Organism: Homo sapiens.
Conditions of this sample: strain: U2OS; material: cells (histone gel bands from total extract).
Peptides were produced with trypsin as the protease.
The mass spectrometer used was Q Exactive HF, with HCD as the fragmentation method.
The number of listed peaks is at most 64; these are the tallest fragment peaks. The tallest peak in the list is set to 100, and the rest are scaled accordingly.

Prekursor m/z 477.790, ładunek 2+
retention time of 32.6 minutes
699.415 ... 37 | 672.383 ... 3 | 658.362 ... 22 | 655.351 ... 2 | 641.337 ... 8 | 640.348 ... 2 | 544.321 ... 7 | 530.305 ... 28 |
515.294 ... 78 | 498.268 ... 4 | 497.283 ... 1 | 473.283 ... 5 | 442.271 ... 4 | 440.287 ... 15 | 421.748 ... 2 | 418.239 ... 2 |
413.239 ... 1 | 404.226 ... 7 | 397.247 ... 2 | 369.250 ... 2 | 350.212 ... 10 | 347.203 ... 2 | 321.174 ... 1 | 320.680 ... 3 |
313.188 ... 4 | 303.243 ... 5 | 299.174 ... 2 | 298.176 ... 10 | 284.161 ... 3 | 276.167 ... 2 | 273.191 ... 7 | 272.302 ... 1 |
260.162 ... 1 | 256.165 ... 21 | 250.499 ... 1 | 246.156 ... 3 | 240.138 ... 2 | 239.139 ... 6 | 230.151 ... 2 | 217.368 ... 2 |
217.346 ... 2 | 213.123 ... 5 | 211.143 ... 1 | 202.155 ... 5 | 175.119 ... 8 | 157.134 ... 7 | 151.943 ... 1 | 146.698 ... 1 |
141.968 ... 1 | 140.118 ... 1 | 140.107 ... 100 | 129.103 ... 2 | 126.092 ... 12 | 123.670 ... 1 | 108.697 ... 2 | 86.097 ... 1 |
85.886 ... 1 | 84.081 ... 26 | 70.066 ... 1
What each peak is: y1 = 175.119; y2 = 276.167; y3 = 347.203; y4 = 418.239; y5 = 515.294; y6 = 699.415; y6++ = 350.212; y7++ = 442.271; b2 = 256.165; b3 = 440.287; y5-H2O = 497.283; y5-NH3 = 498.268; b2-NH3 = 239.139; imm. P = 70.066
Peptide: AK[+56.0262]K[+56.0262]PAATR
Certainty: 90%
Monoisotopic mass: 953.5658 Da
Cleavages seen: 7 of 7
From protein: Histone H1.1 (H1-1, Q02539)
Protein's organism: Homo sapiens
Precursor neutral mass: 953.565 Da
Order taken from the database: none